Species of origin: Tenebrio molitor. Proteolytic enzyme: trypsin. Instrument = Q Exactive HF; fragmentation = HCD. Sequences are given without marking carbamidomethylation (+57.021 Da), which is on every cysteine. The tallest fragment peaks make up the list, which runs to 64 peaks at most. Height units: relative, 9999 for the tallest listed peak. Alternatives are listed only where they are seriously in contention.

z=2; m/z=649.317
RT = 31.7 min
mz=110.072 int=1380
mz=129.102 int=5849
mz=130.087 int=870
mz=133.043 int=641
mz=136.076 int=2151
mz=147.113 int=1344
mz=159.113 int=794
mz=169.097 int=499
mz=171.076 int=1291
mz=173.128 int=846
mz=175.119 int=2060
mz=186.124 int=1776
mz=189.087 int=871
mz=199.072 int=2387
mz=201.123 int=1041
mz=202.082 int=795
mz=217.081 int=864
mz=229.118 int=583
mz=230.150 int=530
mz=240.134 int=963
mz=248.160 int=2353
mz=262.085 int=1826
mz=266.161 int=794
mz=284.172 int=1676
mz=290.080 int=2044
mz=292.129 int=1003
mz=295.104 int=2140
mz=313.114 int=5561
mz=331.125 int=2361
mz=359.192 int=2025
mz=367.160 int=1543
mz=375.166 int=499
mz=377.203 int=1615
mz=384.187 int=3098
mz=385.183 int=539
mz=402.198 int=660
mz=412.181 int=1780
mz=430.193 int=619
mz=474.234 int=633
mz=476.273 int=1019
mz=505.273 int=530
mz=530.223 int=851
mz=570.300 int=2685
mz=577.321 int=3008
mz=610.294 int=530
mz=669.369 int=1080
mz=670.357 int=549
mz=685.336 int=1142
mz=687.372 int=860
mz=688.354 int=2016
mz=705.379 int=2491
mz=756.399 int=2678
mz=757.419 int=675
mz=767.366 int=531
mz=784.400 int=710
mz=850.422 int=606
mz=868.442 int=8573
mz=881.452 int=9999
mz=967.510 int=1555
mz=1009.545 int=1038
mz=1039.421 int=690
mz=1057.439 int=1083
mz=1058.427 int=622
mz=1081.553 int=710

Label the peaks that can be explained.
ion	m/z
y1-H2O	129.102
y1-NH3	130.087
Imm-Y	136.076
y1	147.113
int TV-CO	173.128
a2	189.087
b2-H2O	199.072
int TV	201.123
int SN	202.082
b2	217.081
int VE	229.118
y2-H2O	230.150
y2	248.160
int YQ	292.129
b3-H2O	313.114
b3	331.125
y3-H2O	359.192
y3	377.203
a4	402.198
b4-H2O	412.181
b4	430.193
y4	476.273
y5	577.321
y6-H2O	687.372
y6-NH3	688.354
y6	705.379
y7	868.442
y8	967.510
y9	1081.553

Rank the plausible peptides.
* ESNVYQTVETK - 99%